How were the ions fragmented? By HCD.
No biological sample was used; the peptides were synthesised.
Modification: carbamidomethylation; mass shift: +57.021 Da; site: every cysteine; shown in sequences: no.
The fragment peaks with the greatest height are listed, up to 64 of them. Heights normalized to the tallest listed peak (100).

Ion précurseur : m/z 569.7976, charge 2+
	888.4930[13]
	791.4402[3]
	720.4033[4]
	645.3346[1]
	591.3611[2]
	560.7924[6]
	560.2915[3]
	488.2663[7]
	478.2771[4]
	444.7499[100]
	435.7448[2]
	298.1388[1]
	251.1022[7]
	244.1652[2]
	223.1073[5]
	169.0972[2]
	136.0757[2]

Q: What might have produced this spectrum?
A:
#1 YSPAEIPHPK (almost certain, 99%)

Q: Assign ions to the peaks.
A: Imm-Y = 136.08, PA internal = 169.10, a2 = 223.11, y2 = 244.17, b2 = 251.10, PAE internal = 298.14, y8-H2O²⁺ = 435.74, y8²⁺ = 444.75, y4 = 478.28, y9²⁺ = 488.27, p-H2O²⁺ = 560.79, y5 = 591.36, PAEIPH internal = 645.33, y6 = 720.40, y7 = 791.44, y8 = 888.49

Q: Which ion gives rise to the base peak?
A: The peak at m/z 444.7499 is the ion y8²⁺, which here means the last 8 residues (PAEIPHPK), charge 2+.

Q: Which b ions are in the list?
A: b2.